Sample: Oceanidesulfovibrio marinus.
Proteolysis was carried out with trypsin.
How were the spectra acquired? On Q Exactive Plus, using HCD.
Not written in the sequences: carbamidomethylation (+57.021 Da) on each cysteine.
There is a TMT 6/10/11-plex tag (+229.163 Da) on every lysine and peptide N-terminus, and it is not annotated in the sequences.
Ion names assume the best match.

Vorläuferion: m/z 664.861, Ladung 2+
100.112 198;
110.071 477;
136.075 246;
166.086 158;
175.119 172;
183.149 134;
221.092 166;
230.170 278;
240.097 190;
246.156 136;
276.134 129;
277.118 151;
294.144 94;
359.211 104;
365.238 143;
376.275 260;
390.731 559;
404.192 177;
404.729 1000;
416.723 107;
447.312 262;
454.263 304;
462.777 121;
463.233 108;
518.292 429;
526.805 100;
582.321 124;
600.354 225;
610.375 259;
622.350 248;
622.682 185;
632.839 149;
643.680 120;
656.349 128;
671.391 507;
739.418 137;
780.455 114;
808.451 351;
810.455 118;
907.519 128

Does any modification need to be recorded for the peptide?
No, none to report.

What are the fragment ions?
110.071 is immonium H, 166.086 is y1, 230.170 is tag ion, 276.134 is y2-H2O, 277.118 is y2-NH3, 294.144 is y2, 359.211 is b1, 404.192 is y3-H2O, 404.729 is b5 2+, 454.263 is b6 2+, 518.292 is b7 2+, 582.321 is b8 2+, 600.354 is b3, 656.349 is precursor-NH3 2+, 671.391 is b4, 780.455 is a5, 808.451 is b5, 907.519 is b6

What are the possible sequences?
{"ELQAHVQQF": "99%"}